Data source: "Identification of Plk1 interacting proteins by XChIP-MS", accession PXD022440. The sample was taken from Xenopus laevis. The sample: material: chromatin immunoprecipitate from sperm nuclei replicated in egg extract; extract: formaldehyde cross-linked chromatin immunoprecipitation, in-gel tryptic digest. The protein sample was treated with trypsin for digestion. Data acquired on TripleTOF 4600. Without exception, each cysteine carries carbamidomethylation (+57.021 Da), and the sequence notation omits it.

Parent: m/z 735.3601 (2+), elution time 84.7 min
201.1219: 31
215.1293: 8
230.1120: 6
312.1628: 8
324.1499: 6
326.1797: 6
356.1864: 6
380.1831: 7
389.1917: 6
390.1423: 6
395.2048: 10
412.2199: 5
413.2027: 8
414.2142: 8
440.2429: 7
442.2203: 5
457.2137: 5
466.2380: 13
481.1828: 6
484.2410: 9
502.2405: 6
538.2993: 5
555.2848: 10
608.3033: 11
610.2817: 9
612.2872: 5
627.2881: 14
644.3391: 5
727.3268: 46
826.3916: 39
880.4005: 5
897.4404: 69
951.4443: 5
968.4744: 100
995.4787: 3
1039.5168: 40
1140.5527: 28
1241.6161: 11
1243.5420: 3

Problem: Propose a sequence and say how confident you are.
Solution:
* DLTTAAAVTQCYR	99%

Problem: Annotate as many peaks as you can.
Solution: {"201.1219": "a2", "312.1628": "b3-H2O", "413.2027": "b4-H2O", "481.1828": "y3-NH3", "484.2410": "b5-H2O", "555.2848": "b6-H2O", "612.2872": "y11-H2O 2+", "644.3391": "b7", "727.3268": "y5", "826.3916": "y6", "880.4005": "y7-NH3", "897.4404": "y7", "951.4443": "y8-NH3", "968.4744": "y8", "1039.5168": "y9", "1140.5527": "y10", "1241.6161": "y11"}

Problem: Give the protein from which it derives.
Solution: 60S ribosomal protein L18a (XELAEV_18021206mg, A0A974HR59), residues 120 to 132 (not unique: other genes encoding it, 4).

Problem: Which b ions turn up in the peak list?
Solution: b7.